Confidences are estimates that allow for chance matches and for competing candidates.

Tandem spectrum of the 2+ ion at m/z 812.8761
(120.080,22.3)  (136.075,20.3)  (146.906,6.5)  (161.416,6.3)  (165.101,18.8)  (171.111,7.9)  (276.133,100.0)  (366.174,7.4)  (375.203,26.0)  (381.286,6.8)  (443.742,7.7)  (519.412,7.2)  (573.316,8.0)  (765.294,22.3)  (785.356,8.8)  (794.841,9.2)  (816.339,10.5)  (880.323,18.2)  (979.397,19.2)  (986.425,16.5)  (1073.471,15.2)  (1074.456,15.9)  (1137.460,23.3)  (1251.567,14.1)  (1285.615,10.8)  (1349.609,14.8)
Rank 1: FQVLSAVDC[Carbamidomethyl]PEM[Oxidation]GR
Estimated confidence: 0.90
Molecular formula: C68H109N19O23S2 | Calculated mass: 1623.7385 Da | Explained intensity: 63% | Cleavages seen: 6 of 13 | Taxon: Flavobacterium johnsoniae | Precursor neutral mass: 1623.738 Da | Order taken from the database: F1-Q2, S5-A6, C9-R14
Fragment annotation:
(120.080,22.3) [immonium F]  (136.075,20.3) [unassigned]  (146.906,6.5) [unassigned]  (161.416,6.3) [unassigned]  (165.101,18.8) [unassigned]  (171.111,7.9) [int. AV]  (276.133,100.0) [b2]  (366.174,7.4) [unassigned]  (375.203,26.0) [b3]  (381.286,6.8) [unassigned]  (443.742,7.7) [unassigned]  (519.412,7.2) [unassigned]  (573.316,8.0) [unassigned]  (765.294,22.3) [y6]  (785.356,8.8) [unassigned]  (794.841,9.2) [unassigned]  (816.339,10.5) [unassigned]  (880.323,18.2) [y7]  (979.397,19.2) [y8]  (986.425,16.5) [y9-CH4SO]  (1073.471,15.2) [unassigned]  (1074.456,15.9) [unassigned]  (1137.460,23.3) [y10]  (1251.567,14.1) [unassigned]  (1285.615,10.8) [y12-CH4SO]  (1349.609,14.8) [y12]

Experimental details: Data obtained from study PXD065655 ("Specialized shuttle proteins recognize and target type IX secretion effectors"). The sample was sourced from Flavobacterium johnsoniae. Cells cross-linked with DSSO, lysed in DDM, anti-GFP agarose pull-down, short SDS-PAGE stacking, in-gel trypsin digest; nanoLC C18 50 cm, Q Exactive Plus, data-dependent top-10 HCD, label-free quantification. The peptides come from proteins digested with trypsin. Mass spectrometer used: Q Exactive Plus. Peaks come from MaxQuant's processed lists, in which most multiply charged fragments are given as 1+.